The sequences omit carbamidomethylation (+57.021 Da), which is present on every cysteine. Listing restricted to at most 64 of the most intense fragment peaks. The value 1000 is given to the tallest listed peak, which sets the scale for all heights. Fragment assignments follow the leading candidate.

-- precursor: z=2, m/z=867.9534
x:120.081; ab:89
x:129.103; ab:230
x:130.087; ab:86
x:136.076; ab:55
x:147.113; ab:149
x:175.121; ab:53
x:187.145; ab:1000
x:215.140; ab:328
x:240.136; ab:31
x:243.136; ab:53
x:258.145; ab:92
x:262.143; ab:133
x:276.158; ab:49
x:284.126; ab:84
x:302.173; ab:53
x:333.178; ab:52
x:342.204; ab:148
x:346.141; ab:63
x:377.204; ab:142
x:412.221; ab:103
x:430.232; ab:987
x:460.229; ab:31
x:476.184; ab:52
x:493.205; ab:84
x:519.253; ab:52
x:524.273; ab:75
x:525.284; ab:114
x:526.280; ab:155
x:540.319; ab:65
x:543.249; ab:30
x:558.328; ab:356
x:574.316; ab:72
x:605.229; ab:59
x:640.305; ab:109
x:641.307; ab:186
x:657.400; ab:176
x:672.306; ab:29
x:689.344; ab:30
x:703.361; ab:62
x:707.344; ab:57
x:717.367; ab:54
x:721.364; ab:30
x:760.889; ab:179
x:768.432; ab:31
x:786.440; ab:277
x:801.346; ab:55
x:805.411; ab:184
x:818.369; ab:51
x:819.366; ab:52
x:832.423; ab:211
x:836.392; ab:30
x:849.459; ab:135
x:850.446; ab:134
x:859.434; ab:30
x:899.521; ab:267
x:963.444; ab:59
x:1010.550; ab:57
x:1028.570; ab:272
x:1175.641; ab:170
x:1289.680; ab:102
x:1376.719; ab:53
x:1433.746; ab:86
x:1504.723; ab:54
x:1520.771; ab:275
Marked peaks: {"147.113": "y1 +K", "262.143": "y2 +D", "333.178": "y3 +A", "430.232": "y4 +P", "558.328": "y5 +K", "657.400": "y6 +V", "786.440": "y7 +E", "899.521": "y8 +I", "1028.570": "y9 +E", "1175.641": "y10 +F", "1289.680": "y11 +N", "1376.719": "y12 +S", "1433.746": "y13 +G", "717.367": "y13^2+", "1520.771": "y14 +S", "760.889": "y14^2+", "215.140": "b2 +TL", "302.173": "b3 +S", "707.344": "b7", "836.392": "b8 +E", "129.103": "y1-H2O", "130.087": "y1-NH3", "412.221": "y4-H2O", "540.319": "y5-H2O", "768.432": "y7-H2O", "1010.550": "y9-H2O", "543.249": "b6-NH3", "818.369": "b8-H2O", "819.366": "b8-NH3", "187.145": "a2", "859.434": "precursor-NH3^2+", "240.136": "int. LSG-H2O", "243.136": "int. EI", "258.145": "int. LSG", "284.126": "int. PAD", "342.204": "int. IEV", "346.141": "int. SGSN", "120.081": "imm. F"}
Leading candidate: TLSGSNFEIEVKPADK, 99%
Modified residues: none; Elemental formula: C76H123N19O27; Calculated mass: 1733.8836 Da; Mass error: +5.0 ppm; Bond coverage: 14 of 15; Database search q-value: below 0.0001; Order not shown by the fragments: T1-L2

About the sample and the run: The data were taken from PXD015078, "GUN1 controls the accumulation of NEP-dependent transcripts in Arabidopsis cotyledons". Source organism: Arabidopsis thaliana. Sample conditions: strain: Col-0; genotype: wild type; material: seedlings (cotyledons); treatment: lincomycin; time: 6 days after sowing; extract: soluble protein fraction. Cleavage enzyme: trypsin. Data were collected on Q Exactive.